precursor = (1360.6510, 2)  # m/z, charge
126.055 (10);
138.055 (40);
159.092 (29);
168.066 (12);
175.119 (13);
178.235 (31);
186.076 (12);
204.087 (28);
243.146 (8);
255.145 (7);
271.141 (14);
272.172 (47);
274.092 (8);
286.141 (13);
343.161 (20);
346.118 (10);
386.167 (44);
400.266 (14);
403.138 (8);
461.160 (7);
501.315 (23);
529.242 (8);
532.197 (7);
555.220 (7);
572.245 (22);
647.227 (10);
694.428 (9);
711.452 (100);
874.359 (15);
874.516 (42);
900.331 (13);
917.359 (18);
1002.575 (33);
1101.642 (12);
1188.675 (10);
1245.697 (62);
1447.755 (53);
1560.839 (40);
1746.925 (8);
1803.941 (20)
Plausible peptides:
#1 [Carbamyl]-GGLDWC[Carbamidomethyl]NAGWLSDGSVQYPITKPR, probability 0.85
PTMs: carbamylation on the N-terminus and carbamidomethylation on C6 | Theoretical neutral mass: 2719.2813 Da | Intensity explained: 77% | From protein: Hyaluronan and proteoglycan link protein 1 (HAPLN1, P10915) | Measured neutral mass: 2719.287 Da
Marked peaks:
| m/z | ion |
|---|---|
| 159.092 | immonium W |
| 175.119 | y1 |
| 243.146 | a3 |
| 255.145 | y2-NH3 |
| 271.141 | b3 |
| 272.172 | y2 |
| 286.141 | int GLD |
| 346.118 | int C[Carbamidomethyl]NA |
| 386.167 | b4 |
| 400.266 | y3 |
| 403.138 | int C[Carbamidomethyl]NAG |
| 461.160 | int WC[Carbamidomethyl]N |
| 501.315 | y4 |
| 532.197 | int WC[Carbamidomethyl]NA |
| 572.245 | b5 |
| 694.428 | y6-NH3 |
| 711.452 | y6 |
| 874.516 | y7 |
| 900.331 | b8-NH3 |
| 917.359 | b8 |
| 1002.575 | y8 |
| 1101.642 | y9 |
| 1188.675 | y10 |
| 1245.697 | y11 |
| 1447.755 | y13 |
| 1560.839 | y14 |
| 1746.925 | y15 |
| 1803.941 | y16 |

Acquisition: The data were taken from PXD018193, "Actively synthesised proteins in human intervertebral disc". Sample source (organism): Homo sapiens. Sample conditions: material: nucleus pulposus; clinical group: adolescent idiopathic scoliosis (young, non-degenerated); treatment: ex vivo explant culture with heavy arginine and lysine in hypoxia (1% oxygen); time: 7 days; medium: arginine- and lysine-free alpha-MEM with 10% dialysed FBS, Arg6 and Lys4. Protein cleavage by trypsin. The mass spectrometer used was Orbitrap Fusion Lumos, with HCD as the fragmentation method.